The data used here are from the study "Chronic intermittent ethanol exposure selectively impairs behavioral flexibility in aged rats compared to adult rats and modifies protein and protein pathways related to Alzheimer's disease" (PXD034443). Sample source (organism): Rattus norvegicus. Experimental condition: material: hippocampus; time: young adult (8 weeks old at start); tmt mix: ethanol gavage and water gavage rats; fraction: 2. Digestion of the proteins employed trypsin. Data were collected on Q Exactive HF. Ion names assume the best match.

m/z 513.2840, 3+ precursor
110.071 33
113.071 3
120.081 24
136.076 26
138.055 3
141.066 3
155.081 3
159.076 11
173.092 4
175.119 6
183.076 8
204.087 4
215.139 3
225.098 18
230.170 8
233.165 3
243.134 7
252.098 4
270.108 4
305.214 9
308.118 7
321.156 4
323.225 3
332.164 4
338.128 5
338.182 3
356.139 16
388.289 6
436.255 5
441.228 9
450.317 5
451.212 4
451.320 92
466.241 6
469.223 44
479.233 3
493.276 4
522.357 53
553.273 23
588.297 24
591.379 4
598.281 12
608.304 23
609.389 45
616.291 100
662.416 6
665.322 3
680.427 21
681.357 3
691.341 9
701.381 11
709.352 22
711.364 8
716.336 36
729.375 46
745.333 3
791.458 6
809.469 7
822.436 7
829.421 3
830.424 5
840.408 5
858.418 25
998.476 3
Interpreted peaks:
y1: 451.320
y2: 522.357
y3: 609.389
y4: 680.427
y5: 809.469
b2: 225.098
b3: 356.139
b4: 469.223
b5: 616.291
b6: 729.375
b7: 858.418
y3-H2O: 591.379
y4-H2O: 662.416
y5-H2O: 791.458
b3-H2O: 338.128
b4-H2O: 451.212
b5-H2O: 598.281
b6-H2O: 711.364
b7-H2O: 840.408
b9-H2O: 998.476
a4: 441.228
a5: 588.297
a6: 701.381
a7: 830.424
internal AS-H2O: 141.066
internal AS: 159.076
internal IE-CO: 215.139
internal IE: 243.134
internal SML: 332.164
internal SMLF: 479.233
immonium H: 110.071
immonium F: 120.081
cleaved tag: 305.214
Match: HSMLFIEASAK[TMTpro] (0.99)
Modified residues: a TMTpro tag on K11; Chemical formula: C63[13C]7H113N15[15N]2O19S; Calculated monoisotopic mass: 1536.8295 Da; Error: +0.4 ppm; Share of listed intensity explained: 73%; Bonds covered: 9 of 10; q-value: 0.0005; Measured neutral mass: 1536.830 Da; Stretches of unproven order: H1-S2